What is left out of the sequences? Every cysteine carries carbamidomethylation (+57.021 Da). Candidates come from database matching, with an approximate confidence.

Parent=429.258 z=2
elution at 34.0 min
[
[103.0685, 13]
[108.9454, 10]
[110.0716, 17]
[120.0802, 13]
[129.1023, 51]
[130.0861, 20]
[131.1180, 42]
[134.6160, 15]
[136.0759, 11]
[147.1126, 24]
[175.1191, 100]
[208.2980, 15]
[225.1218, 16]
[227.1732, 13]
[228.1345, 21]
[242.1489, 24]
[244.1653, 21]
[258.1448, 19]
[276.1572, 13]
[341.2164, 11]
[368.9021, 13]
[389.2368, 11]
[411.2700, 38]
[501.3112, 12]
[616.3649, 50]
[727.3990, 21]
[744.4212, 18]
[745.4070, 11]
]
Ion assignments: 147.1126 (y1); 276.1572 (y2); 389.2368 (y3); 616.3649 (y5); 744.4212 (y6); 242.1489 (b2); 341.2164 (b3); 129.1023 (y1-H2O); 130.0861 (y1-NH3); 258.1448 (y2-H2O); 727.3990 (y6-NH3); 225.1218 (b2-NH3)
Shortlist:
* LQVQLEK | 99%
Modifications: none; Molecular formula: C38H68N10O12; Theoretical neutral mass: 856.5018 Da; Explained intensity: 43%; Cleavages seen: 6 of 6; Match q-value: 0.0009; Stretches of unproven order: none

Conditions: Sample source (organism): Homo sapiens. Conditions of this sample: run type: fraction series; material: kidney cortex biopsy, pooled; fraction: gel slice 05. Protease used: trypsin. The instrument used was Q Exactive HF.